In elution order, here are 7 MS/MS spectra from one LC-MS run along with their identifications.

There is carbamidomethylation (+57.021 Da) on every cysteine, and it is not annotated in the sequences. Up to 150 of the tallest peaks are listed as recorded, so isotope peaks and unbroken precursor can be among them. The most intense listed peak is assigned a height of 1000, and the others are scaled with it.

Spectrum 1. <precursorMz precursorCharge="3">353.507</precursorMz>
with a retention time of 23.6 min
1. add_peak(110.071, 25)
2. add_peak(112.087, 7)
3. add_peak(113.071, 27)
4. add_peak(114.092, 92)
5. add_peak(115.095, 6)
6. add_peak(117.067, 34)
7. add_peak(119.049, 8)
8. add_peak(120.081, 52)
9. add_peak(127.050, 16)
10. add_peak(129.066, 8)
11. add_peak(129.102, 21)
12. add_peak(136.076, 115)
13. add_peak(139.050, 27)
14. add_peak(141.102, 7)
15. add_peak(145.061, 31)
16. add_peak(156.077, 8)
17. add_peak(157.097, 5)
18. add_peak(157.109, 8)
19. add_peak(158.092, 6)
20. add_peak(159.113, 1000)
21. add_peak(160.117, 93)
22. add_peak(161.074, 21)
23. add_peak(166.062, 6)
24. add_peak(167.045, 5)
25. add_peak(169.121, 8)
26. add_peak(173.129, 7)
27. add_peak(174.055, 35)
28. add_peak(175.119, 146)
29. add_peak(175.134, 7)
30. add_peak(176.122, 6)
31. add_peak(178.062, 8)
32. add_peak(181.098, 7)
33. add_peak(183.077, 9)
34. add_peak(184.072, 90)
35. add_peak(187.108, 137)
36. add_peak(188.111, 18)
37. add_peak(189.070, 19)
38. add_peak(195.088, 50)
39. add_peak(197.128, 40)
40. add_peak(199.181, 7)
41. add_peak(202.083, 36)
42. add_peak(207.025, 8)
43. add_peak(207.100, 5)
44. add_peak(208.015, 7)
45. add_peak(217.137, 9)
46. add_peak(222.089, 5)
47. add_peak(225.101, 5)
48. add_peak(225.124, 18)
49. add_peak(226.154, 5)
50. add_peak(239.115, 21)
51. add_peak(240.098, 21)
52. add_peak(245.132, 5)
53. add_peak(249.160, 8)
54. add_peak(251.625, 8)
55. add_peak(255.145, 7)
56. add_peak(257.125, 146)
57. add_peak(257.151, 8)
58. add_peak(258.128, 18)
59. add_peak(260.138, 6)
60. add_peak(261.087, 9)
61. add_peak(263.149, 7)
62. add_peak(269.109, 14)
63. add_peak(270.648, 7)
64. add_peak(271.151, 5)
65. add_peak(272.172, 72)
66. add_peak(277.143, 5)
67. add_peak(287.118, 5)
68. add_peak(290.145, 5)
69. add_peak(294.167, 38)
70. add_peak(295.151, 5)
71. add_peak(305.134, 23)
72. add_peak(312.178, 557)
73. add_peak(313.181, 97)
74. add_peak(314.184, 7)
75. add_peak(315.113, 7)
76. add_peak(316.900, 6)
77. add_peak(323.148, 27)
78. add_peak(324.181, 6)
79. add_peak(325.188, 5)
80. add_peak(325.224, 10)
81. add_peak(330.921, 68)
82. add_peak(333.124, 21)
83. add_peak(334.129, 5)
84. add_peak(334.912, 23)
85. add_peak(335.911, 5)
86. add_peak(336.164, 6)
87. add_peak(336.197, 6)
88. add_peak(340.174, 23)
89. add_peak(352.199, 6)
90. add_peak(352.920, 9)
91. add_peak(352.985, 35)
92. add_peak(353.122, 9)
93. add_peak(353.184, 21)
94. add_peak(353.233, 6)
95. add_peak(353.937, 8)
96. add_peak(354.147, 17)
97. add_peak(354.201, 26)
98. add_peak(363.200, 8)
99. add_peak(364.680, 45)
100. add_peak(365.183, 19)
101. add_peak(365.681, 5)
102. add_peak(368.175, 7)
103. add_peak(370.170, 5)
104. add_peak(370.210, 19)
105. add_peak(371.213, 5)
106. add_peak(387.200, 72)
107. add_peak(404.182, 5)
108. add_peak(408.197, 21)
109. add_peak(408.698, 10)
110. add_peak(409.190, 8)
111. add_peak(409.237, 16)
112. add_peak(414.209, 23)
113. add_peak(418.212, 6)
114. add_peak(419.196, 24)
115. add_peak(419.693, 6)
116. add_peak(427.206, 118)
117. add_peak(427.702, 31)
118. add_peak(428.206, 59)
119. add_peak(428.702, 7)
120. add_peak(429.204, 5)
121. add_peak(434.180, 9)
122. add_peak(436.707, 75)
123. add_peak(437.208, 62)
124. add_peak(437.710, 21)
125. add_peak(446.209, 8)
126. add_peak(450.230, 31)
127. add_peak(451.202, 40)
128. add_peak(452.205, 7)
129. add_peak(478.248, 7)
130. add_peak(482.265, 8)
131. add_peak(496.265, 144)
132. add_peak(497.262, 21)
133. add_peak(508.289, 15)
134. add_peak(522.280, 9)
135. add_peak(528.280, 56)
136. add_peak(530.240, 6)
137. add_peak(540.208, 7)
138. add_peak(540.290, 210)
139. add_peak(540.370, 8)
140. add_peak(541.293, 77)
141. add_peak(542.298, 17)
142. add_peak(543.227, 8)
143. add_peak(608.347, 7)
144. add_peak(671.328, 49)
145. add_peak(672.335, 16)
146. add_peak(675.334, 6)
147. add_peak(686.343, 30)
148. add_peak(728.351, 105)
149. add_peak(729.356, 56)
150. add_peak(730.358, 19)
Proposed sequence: SVGSGMLDHR (confidence 0.99)
Explained intensity: 64%
Residues the ladder does not order: S1-V2
Fragment ions: 159.11 -> a2; 312.18 -> y2; 540.29 -> y4; 175.12 -> y1; 187.11 -> b2; 427.21 -> y3; 728.35 -> y6; 313.18 -> y2 iso1; 160.12 -> a2 iso1; 184.07 -> internal-GSG-H2O; 541.29 -> y4 iso1; 436.71 -> y8(2+); 437.21 -> y8(2+) iso1; 428.21 -> y3 iso1; 729.36 -> y6 iso1; 671.33 -> y5; 364.68 -> y6(2+); 294.17 -> y2-H2O; 202.08 -> internal-GSG; 117.07 -> internal-GS-CO; 427.70 -> y8-H2O(2+); 145.06 -> internal-GS; 110.07 -> immonium H; 161.07 -> internal-GM-CO; 129.10 -> internal-VG-CO; 437.71 -> y8(2+) iso2; 408.20 -> y7(2+); 333.12 -> internal-GSGM; 189.07 -> internal-GM; 365.18 -> y6(2+) iso1; 730.36 -> y6 iso2; 188.11 -> b2 iso1; 542.30 -> y4 iso2; 127.05 -> internal-GS-H2O; 672.34 -> y5 iso1; 408.70 -> y7(2+) iso1; 522.28 -> y4-H2O; 217.14 -> internal-ML-CO; 157.11 -> y1-H2O; 270.65 -> y4(2+); 314.18 -> y2 iso2; 112.09 -> immonium R-NH3; 176.12 -> y1 iso1; 158.09 -> y1-NH3; 334.13 -> internal-GSGM iso1; 295.15 -> y2-NH3; 370.17 -> b5-H2O; 245.13 -> internal-ML; 157.10 -> internal-VG; 271.15 -> y4(2+) iso1

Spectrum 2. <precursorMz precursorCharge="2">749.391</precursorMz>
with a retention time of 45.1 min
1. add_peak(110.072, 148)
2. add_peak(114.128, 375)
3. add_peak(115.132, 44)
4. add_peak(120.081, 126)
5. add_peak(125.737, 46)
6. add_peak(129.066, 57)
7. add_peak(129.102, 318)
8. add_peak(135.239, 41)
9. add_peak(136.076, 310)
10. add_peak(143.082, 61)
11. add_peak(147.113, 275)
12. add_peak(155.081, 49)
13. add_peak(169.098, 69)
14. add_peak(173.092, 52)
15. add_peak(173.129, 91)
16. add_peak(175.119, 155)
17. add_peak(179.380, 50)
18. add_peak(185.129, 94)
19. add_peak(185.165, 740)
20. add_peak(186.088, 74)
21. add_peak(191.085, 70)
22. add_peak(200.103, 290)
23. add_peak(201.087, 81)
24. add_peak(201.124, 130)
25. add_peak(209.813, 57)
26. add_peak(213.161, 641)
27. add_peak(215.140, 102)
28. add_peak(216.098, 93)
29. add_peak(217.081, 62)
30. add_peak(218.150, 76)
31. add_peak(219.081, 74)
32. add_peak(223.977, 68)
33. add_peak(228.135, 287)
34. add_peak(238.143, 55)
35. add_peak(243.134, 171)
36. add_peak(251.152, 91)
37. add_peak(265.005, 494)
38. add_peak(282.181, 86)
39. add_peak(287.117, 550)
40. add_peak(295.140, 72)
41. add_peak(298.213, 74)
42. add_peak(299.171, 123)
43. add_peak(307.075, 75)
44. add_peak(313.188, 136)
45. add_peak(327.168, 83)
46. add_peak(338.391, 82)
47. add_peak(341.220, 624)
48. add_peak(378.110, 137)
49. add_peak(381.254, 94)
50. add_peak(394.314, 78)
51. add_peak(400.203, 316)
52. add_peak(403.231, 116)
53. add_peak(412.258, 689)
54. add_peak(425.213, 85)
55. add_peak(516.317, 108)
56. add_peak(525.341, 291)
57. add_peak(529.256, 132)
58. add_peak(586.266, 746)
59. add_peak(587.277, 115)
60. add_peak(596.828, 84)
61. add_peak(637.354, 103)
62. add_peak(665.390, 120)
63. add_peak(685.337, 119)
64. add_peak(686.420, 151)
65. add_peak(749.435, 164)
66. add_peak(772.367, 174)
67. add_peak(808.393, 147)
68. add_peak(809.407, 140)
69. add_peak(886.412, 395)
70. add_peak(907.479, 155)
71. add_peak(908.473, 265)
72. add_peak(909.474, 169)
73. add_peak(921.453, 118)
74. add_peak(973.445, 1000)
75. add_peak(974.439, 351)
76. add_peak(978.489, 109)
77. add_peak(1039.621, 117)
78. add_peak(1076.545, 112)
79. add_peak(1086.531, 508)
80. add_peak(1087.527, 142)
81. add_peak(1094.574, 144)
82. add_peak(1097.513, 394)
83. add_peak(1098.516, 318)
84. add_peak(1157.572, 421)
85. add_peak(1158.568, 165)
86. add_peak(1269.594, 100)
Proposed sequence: IVQALSNSVGEIHM (confidence 0.99)
Explained intensity: 54%
Residues the ladder does not order: I1-V2, G10-E11, H13-M14
Fragment ions: 973.45 -> y9; 586.27 -> y5; 185.17 -> a2; 412.26 -> b4; 213.16 -> b2; 341.22 -> b3; 287.12 -> y2; 1086.53 -> y10; 1157.57 -> y11; 886.41 -> y8; 400.20 -> y3; 525.34 -> b5; 200.10 -> internal-QA; 228.14 -> internal-VQ; 772.37 -> y7; 243.13 -> internal-EI; 1158.57 -> y11 iso1; 110.07 -> immonium H; 1087.53 -> y10 iso1; 313.19 -> internal-QAL; 201.12 -> internal-LS; 299.17 -> internal-VQA; 685.34 -> y6; 215.14 -> internal-EI-CO; 185.13 -> internal-AL; 251.15 -> internal-IH; 173.13 -> internal-LS-CO

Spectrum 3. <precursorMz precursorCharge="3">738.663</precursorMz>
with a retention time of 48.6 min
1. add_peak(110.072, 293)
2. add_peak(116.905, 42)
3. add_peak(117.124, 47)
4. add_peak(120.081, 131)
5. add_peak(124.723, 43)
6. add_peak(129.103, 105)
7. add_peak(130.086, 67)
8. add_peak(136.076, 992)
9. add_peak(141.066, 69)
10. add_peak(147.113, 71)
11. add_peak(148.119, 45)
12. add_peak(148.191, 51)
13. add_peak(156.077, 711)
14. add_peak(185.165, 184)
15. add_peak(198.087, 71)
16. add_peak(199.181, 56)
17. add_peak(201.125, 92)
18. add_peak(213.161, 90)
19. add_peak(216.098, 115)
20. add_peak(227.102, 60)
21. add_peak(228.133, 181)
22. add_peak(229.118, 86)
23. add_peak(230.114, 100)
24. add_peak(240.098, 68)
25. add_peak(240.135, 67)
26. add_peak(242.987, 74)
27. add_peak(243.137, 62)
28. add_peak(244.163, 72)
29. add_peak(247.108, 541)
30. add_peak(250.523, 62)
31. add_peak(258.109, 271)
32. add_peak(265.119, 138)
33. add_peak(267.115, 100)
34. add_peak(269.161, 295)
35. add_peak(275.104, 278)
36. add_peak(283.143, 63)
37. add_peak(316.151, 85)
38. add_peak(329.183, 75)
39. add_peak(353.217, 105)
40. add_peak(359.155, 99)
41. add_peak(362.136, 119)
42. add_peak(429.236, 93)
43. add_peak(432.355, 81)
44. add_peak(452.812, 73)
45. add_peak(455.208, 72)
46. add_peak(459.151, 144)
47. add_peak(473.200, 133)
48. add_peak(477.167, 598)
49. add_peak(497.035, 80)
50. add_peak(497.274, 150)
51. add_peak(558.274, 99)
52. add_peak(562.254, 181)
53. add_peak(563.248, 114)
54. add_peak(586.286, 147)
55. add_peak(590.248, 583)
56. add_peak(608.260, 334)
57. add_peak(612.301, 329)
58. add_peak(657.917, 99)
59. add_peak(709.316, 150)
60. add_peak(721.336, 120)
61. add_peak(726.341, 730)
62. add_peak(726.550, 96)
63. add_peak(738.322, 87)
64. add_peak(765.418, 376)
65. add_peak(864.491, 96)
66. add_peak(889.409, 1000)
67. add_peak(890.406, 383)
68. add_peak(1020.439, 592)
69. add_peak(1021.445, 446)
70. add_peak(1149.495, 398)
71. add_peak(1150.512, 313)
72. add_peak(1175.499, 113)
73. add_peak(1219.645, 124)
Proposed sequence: EYSDIINTQEMYNDDLIH isolated at M+1 (confidence 0.90)
Explained intensity: 70%
Residues the ladder does not order: E1-I5, N7-Q9, D15-L16
Fragment ions: 889.41 -> y7; 136.08 -> immonium Y; 726.34 -> y6; 156.08 -> y1; 477.17 -> b4-H2O; 1020.44 -> y8; 590.25 -> b5-H2O; 1021.45 -> y8 iso1; 1149.50 -> y9; 890.41 -> y7 iso1; 608.26 -> b5; 612.30 -> y5; 269.16 -> y2; 110.07 -> immonium H; 275.10 -> b2-H2O; 258.11 -> internal-QE; 228.13 -> internal-IN; 709.32 -> y6-NH3; 497.27 -> y4; 265.12 -> a2; 473.20 -> internal-NTQE; 721.34 -> b6; 362.14 -> b3-H2O; 216.10 -> internal-NT; 230.11 -> internal-TQ; 359.16 -> internal-TQE; 429.24 -> internal-SDII; 201.13 -> internal-DI-CO; 229.12 -> internal-DI; 316.15 -> internal-SDI; 329.18 -> internal-INT; 198.09 -> internal-NT-H2O; 240.10 -> internal-QE-H2O; 240.14 -> y4-H2O(2+)

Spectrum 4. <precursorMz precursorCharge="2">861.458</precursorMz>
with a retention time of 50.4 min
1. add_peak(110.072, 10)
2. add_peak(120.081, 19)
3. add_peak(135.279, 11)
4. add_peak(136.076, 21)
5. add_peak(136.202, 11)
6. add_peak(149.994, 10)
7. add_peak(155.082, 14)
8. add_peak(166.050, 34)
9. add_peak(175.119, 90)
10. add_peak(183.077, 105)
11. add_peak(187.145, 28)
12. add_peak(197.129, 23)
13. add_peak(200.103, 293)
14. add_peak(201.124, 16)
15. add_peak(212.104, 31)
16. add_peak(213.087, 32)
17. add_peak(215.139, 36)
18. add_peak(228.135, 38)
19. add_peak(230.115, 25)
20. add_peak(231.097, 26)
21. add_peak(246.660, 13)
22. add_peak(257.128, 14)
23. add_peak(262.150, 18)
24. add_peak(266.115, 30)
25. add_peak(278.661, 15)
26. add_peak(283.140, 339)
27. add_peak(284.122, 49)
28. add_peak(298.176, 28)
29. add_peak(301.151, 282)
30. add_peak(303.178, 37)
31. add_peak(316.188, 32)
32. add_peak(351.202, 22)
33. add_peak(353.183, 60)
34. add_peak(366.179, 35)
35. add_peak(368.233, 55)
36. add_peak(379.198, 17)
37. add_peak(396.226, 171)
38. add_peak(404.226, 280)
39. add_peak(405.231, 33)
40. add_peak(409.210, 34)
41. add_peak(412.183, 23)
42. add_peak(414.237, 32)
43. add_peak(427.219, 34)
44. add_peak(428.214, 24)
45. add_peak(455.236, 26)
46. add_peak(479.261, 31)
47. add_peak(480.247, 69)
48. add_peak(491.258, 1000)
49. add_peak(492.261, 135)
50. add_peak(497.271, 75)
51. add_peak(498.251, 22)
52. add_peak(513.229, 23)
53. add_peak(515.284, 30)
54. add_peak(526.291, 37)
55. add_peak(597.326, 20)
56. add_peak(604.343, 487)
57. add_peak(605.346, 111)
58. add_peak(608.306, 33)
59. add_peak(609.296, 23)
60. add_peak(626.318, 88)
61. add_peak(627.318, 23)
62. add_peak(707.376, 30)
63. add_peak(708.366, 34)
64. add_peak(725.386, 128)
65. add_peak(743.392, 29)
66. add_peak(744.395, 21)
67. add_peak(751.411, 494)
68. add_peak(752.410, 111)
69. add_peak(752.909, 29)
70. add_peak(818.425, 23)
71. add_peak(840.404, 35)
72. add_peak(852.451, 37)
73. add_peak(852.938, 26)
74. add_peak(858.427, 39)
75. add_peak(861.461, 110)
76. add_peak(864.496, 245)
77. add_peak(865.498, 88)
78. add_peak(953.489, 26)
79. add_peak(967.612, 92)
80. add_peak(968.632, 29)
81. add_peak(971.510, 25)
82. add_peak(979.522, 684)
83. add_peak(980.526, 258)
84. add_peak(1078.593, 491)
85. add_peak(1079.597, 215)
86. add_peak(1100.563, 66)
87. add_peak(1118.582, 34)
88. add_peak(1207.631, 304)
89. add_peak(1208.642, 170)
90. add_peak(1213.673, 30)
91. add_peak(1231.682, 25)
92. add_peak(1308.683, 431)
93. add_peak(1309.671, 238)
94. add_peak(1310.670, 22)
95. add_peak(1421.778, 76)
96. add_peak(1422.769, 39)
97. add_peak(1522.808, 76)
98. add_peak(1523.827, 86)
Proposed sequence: AQTLTEVDLFISTQR (confidence 0.99)
Explained intensity: 84%
Residues the ladder does not order: A1-Q2
Fragment ions: 491.26 -> y4; 979.52 -> y8; 751.41 -> y6; 1078.59 -> y9; 604.34 -> y5; 1308.68 -> y11; 283.14 -> b3-H2O; 1207.63 -> y10; 200.10 -> b2; 301.15 -> b3; 404.23 -> y3; 980.53 -> y8 iso1; 864.50 -> y7; 1079.60 -> y9 iso1; 396.23 -> b4-H2O; 1208.64 -> y10 iso1; 492.26 -> y4 iso1; 725.39 -> b7-H2O; 605.35 -> y5 iso1; 752.41 -> y6 iso1; 861.46 -> prec(2+); 183.08 -> b2-NH3; 175.12 -> y1; 626.32 -> b6-H2O; 865.50 -> y7 iso1; 1421.78 -> y12; 1522.81 -> y13; 497.27 -> b5-H2O; 1100.56 -> b10-H2O; 284.12 -> b3-NH3; 858.43 -> b8; 303.18 -> y2; 852.45 -> prec-H2O(2+); 215.14 -> internal-TL; 1118.58 -> b10; 405.23 -> y3 iso1; 414.24 -> b4; 213.09 -> internal-TE-H2O; 316.19 -> internal-TLT; 212.10 -> internal-QT-H2O; 515.28 -> b5; 743.39 -> b7; 187.15 -> internal-TL-CO; 298.18 -> internal-TLT-H2O; 953.49 -> b9-H2O; 231.10 -> internal-TE; 852.94 -> prec-NH3(2+); 971.51 -> b9; 230.12 -> internal-QT; 197.13 -> internal-TL-H2O; 627.32 -> b6-H2O iso1; 744.40 -> b7 iso1; 120.08 -> immonium F; 201.12 -> internal-IS

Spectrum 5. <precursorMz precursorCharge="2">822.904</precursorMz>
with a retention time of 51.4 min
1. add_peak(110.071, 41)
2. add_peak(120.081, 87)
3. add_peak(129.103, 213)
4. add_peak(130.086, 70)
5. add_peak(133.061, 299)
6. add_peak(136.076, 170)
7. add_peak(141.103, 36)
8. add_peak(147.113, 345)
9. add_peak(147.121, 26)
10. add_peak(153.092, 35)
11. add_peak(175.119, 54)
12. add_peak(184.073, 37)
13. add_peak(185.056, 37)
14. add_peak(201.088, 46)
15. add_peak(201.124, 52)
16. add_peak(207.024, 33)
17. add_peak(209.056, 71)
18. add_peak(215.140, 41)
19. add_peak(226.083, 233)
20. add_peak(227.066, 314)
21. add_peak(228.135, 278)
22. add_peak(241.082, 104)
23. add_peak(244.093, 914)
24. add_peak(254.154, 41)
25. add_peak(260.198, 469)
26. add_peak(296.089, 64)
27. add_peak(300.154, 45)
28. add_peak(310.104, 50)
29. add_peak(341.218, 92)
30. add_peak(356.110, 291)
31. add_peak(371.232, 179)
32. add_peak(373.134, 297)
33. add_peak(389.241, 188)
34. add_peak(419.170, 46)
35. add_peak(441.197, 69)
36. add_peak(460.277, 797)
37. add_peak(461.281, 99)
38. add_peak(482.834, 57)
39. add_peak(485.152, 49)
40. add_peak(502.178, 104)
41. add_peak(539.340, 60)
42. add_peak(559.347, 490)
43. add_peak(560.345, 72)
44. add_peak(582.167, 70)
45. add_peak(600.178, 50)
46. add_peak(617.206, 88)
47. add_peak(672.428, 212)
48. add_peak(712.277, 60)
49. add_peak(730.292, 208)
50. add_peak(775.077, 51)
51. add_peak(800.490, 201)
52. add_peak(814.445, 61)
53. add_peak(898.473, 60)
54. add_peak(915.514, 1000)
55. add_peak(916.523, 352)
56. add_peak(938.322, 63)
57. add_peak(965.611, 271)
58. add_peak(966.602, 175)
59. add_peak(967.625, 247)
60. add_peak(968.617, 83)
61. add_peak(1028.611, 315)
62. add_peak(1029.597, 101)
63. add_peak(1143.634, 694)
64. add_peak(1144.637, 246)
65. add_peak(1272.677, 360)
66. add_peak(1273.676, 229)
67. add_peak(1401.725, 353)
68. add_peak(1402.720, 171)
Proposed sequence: DQEEDIDQIVAEIK (confidence 0.99)
Explained intensity: 76%
Residues the ladder does not order: D1-Q2
Fragment ions: 915.51 -> y8; 244.09 -> b2; 460.28 -> y4; 1143.63 -> y10; 559.35 -> y5; 260.20 -> y2; 1272.68 -> y11; 1401.73 -> y12; 916.52 -> y8 iso1; 147.11 -> y1; 1028.61 -> y9; 227.07 -> b2-NH3; 373.13 -> b3; 356.11 -> b3-NH3; 1144.64 -> y10 iso1; 226.08 -> b2-H2O; 1273.68 -> y11 iso1; 129.10 -> y1-H2O; 672.43 -> y6; 730.29 -> b6; 800.49 -> y7; 389.24 -> y3; 371.23 -> y3-H2O; 1402.72 -> y12 iso1; 502.18 -> b4; 461.28 -> y4 iso1; 341.22 -> internal-QIV; 617.21 -> b5; 130.09 -> y1-NH3; 712.28 -> b6-H2O; 600.18 -> b5-NH3; 485.15 -> b4-NH3; 201.09 -> internal-AE; 300.15 -> internal-VAE

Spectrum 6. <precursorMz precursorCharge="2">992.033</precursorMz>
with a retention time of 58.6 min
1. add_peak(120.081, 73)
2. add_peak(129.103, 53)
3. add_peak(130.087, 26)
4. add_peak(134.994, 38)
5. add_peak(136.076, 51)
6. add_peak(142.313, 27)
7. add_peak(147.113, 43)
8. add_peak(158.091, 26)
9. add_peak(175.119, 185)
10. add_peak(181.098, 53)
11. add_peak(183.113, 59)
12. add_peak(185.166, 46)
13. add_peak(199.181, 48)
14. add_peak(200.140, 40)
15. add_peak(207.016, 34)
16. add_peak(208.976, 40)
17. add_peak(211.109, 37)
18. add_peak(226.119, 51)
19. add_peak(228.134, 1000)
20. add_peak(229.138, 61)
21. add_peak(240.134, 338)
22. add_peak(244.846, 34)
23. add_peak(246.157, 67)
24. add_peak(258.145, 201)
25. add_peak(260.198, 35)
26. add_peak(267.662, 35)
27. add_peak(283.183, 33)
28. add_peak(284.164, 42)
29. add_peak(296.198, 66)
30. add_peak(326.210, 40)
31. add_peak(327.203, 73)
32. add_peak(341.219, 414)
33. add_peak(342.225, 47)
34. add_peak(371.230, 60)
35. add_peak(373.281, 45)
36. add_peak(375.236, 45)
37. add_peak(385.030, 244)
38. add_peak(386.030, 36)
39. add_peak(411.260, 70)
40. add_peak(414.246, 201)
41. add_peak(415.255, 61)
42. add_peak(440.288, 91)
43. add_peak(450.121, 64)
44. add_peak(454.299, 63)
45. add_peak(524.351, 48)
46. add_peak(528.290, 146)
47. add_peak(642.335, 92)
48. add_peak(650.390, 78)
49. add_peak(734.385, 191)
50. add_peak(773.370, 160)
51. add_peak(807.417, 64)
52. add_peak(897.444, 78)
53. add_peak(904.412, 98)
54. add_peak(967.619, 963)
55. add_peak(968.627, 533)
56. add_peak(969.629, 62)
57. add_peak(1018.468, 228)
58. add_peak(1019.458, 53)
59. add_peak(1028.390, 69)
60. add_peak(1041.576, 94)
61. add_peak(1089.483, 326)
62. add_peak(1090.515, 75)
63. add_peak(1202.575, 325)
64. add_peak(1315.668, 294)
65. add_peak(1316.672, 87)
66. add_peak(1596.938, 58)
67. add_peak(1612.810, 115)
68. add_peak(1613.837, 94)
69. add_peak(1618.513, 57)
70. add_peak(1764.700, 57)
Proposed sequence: GSILPTVILANMMNGGPAAR (confidence 0.99)
Explained intensity: 36%
Residues the ladder does not order: G1-I3, P5-V7, P17-A18
Fragment ions: 240.13 -> b3-H2O; 1089.48 -> y11; 1202.58 -> y12; 1315.67 -> y13; 1018.47 -> y10; 258.15 -> b3; 414.25 -> y4; 175.12 -> y1; 773.37 -> y8; 528.29 -> y6; 1612.81 -> y16; 904.41 -> y9; 642.34 -> y7; 1316.67 -> y13 iso1; 650.39 -> b7-H2O; 411.26 -> internal-SILP; 246.16 -> y2; 371.23 -> b4; 226.12 -> internal-GPA; 158.09 -> y1-NH3

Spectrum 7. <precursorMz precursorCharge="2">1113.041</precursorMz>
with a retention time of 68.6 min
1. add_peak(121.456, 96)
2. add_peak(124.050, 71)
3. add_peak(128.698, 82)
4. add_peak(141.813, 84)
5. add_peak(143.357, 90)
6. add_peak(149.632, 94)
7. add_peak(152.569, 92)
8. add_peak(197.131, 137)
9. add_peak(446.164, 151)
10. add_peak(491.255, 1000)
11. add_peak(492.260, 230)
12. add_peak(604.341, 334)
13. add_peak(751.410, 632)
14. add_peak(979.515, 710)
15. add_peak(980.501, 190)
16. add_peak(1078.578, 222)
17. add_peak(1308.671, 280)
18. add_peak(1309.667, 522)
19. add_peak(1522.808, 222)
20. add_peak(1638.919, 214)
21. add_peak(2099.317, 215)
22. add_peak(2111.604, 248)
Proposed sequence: NSEGDAQTLTEVDLFISTQR isolated at M+1 (confidence 0.90)
Explained intensity: 70%
Residues the ladder does not order: N1-Q7, T8-L9, T10-E11, D13-L14, S17-R20
Fragment ions: 491.26 -> y4; 979.52 -> y8; 751.41 -> y6; 1309.67 -> y11 iso1; 604.34 -> y5; 1308.67 -> y11; 492.26 -> y4 iso1; 1522.81 -> y13; 1078.58 -> y9

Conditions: Sample origin: Homo sapiens. How were the ions fragmented? By HCD.